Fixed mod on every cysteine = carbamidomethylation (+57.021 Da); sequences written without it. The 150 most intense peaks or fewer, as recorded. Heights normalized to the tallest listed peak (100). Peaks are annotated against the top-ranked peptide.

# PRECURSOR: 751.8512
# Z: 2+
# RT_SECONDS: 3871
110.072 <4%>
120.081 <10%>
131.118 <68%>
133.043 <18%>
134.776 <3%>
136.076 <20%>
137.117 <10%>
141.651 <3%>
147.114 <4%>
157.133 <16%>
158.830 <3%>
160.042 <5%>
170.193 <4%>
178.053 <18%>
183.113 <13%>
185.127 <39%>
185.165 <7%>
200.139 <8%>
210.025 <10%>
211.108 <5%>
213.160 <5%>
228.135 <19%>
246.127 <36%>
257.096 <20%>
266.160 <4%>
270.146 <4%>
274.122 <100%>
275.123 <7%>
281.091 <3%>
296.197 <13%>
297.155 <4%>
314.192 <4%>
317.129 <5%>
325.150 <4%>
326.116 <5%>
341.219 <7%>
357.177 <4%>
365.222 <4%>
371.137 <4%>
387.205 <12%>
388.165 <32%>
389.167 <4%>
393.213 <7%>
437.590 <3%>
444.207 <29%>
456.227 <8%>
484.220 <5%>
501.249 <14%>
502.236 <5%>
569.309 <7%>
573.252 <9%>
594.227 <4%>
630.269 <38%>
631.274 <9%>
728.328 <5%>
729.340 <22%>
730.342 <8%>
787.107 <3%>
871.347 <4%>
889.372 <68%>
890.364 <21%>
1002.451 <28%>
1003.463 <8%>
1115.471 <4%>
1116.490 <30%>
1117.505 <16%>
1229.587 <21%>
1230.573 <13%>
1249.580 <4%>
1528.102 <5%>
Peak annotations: 185.127 [y1 +R[Label:13C(6)15N(4)]], 357.177 [y3 +GD], 444.207 [y4 +S], 573.252 [y5 +E], 630.269 [y6 +G], 729.340 [y7 +V], 889.372 [y8 +C], 1002.451 [y9 +I], 1116.490 [y10 +N], 1229.587 [y11 +L], 274.122 [b2 +LC], 387.205 [b3 +L], 501.249 [b4 +N], 484.220 [b4-NH3], 246.127 [a2], 200.139 [internal LN-CO], 228.135 [internal LN], 317.129 [internal CVG], 341.219 [internal LNI], 388.165 [internal CLN], 133.043 [immonium C(cam)], 275.123 [b2+i], 389.167 [internal CLN+i], 631.274 [y6+i], 730.342 [y7+i], 1003.463 [y9+i]
Best hit: LCLNICVGESGDR[Label:13C(6)15N(4)] (0.99)
Elemental formula: C53[13C]6H101N15[15N]4O22S2
Precursor mass error: -0.9 ppm
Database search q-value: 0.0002
Order not shown by the fragments: L1-C2, G11-D12

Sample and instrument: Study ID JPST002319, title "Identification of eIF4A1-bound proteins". Species sampled: Homo sapiens. The sample: strain: HEK293; material: cells; extract: streptavidin pulldown; silac mix: light naive cells vs heavy SBP-tagged eIF4A1-expressing cells. For digestion, trypsin was used. Spectra from Q Exactive.